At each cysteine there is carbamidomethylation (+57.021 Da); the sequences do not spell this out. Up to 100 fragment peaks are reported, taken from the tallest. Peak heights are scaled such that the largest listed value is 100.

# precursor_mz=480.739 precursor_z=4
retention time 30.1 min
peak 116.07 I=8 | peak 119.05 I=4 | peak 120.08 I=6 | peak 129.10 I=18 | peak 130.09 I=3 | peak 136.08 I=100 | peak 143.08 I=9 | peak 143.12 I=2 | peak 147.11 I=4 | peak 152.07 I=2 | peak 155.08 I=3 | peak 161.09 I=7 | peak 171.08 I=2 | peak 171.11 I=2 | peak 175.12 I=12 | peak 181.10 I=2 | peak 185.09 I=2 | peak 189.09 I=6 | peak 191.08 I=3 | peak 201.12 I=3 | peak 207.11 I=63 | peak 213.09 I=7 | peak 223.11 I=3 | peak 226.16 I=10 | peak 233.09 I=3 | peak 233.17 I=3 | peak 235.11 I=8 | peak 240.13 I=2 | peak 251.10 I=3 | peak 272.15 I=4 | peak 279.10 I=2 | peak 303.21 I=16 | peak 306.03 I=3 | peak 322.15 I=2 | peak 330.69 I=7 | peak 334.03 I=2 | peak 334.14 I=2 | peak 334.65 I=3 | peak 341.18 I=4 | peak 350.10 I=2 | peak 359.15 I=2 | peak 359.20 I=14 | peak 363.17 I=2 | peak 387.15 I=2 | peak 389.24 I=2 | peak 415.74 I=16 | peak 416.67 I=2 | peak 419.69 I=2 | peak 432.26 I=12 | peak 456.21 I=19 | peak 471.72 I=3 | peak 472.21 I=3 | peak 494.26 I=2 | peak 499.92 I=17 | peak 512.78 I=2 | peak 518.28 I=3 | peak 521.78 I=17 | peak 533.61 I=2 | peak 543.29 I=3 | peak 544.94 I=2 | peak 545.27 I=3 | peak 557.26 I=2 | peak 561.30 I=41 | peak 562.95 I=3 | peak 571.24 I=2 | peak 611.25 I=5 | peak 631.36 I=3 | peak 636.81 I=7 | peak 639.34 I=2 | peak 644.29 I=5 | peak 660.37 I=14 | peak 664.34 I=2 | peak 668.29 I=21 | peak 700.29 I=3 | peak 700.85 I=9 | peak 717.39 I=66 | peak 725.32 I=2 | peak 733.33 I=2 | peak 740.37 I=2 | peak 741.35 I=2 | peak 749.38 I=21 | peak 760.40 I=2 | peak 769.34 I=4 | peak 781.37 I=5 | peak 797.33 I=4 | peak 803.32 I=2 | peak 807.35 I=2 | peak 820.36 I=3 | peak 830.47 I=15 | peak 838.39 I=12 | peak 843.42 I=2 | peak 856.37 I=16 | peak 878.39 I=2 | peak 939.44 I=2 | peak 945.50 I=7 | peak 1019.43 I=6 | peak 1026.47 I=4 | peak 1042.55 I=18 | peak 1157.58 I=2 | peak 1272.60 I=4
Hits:
1) AYSTPKDDPDLGVEEKR (confident)
Mods: none | Formula: C82H130N22O31 | Calculated monoisotopic mass: 1918.9272 Da | Share of listed intensity explained: 74% | Precursor neutral mass: 1918.927 Da
Marked peaks: 175.12 -> y1, 303.21 -> y2, 432.26 -> y3, 561.30 -> y4, 660.37 -> y5, 330.69 -> y5^2+, 717.39 -> y6, 359.20 -> y6^2+, 830.47 -> y7, 415.74 -> y7^2+, 945.50 -> y8, 1042.55 -> y9, 521.78 -> y9^2+, 1157.58 -> y10, 1272.60 -> y11, 636.81 -> y11^2+, 700.85 -> y12^2+, 749.38 -> y13^2+, 499.92 -> y13^3+, 533.61 -> y14^3+, 843.42 -> y15^2+, 235.11 -> b2, 878.39 -> b8, 543.29 -> y4-H2O, 272.15 -> y4-H2O^2+, 512.78 -> y9-H2O^2+, 207.11 -> a2, 143.12 -> internal LG-CO, 161.09 -> internal ST-CO, 171.08 -> internal ST-H2O, 171.11 -> internal LG, 185.09 -> internal DP-CO, 189.09 -> internal ST, 213.09 -> internal DP, 223.11 -> internal YS-CO, 226.16 -> internal PK, 233.09 -> internal YS-H2O, 251.10 -> internal YS, 341.18 -> internal PKD, 359.15 -> internal KDD, 456.21 -> internal PKDD, 668.29 -> internal PKDDPD, 136.08 -> immonium Y

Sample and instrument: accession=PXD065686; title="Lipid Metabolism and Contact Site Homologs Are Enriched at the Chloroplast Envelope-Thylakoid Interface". Material from Lathyrus oleraceus was analysed. Recorded for this sample: material: chloroplast membrane fraction; extract: sucrose gradient membrane fraction, in-gel tryptic digest. Cleavage enzyme: trypsin. The peptides were measured on Orbitrap Eclipse.